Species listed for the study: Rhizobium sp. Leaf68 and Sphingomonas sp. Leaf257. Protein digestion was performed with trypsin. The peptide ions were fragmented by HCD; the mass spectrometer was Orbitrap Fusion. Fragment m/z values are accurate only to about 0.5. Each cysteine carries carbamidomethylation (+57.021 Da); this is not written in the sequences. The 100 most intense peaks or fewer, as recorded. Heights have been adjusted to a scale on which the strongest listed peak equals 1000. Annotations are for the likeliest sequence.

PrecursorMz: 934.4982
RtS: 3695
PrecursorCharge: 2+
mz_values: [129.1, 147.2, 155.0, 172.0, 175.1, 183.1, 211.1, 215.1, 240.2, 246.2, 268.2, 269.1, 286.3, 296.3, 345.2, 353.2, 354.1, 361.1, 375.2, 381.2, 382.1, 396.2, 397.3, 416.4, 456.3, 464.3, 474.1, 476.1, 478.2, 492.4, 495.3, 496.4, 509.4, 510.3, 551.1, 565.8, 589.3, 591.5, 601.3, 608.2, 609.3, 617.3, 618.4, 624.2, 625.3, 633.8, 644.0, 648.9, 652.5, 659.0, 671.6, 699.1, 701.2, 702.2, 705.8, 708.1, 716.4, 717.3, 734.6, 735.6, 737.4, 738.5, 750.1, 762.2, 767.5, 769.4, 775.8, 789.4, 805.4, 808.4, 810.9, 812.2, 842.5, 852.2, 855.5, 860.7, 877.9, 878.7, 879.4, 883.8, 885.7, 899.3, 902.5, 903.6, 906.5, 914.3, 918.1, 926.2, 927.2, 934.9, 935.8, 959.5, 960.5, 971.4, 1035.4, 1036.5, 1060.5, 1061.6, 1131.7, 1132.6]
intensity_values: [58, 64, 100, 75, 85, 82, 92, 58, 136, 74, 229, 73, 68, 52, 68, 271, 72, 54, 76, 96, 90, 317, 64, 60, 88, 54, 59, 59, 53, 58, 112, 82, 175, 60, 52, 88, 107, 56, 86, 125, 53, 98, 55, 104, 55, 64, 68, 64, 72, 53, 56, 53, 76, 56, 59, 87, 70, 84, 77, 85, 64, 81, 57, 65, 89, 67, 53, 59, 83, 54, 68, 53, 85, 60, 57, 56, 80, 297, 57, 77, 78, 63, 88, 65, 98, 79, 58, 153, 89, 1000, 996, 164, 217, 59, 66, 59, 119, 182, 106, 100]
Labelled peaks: b3 268.2, b5 509.4, y9 959.5, a3 240.2, b6 608.2, y10 1060.5, y11 1131.7, y5 617.3, b4 381.2, b2 211.1, y8 902.5, y1 175.1, a2 183.1, y17²⁺ 877.9, y3 375.2, y6 716.4, y8+i 903.6, b7 737.4, b5+i 510.3, b8 808.4, b6+i 609.3
Ranked matches:
#1 LPGIQVEATGGEVQNVTR (99%)
Mods: none
Molecular formula: C79H134N24O28
Explained intensity: 20%
Neutral mass: 1866.982 Da
Order not fixed by the main ion series: G11-E12, Q14-N15, V16-T17